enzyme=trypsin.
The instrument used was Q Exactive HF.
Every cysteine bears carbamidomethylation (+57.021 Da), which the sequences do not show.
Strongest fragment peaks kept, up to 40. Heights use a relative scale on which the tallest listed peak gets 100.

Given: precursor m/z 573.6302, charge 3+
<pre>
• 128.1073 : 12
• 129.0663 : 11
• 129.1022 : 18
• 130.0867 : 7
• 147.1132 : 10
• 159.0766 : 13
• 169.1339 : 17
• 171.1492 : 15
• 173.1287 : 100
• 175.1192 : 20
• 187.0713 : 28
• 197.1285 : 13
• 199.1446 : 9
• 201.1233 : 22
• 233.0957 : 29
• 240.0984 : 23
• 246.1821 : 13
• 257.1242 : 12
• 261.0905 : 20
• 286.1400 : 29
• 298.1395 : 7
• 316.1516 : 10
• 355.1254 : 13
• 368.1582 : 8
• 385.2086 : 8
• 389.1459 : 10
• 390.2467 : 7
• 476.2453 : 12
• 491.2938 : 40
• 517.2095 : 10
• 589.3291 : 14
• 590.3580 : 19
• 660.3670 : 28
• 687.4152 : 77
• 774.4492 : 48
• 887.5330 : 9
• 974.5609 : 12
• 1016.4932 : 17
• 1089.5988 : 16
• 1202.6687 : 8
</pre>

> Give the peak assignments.
PV-CO internal at 169.1339 | SL-CO internal at 173.1287 | y1 at 175.1192 | PV internal at 197.1285 | SL internal at 201.1233 | a2 at 233.0957 | QQ internal at 257.1242 | b2 at 261.0905 | IDS-H2O internal at 298.1395 | IDS internal at 316.1516 | SLSP internal at 385.2086 | b3 at 389.1459 | y3 at 390.2467 | y4 at 491.2938 | b4 at 517.2095 | y5 at 590.3580 | y6 at 687.4152 | y7 at 774.4492 | y8 at 887.5330 | y9 at 974.5609 | y10 at 1089.5988 | y11 at 1202.6687

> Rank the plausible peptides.
MEQQIDSLSPVTSKR
Certainty: 0.99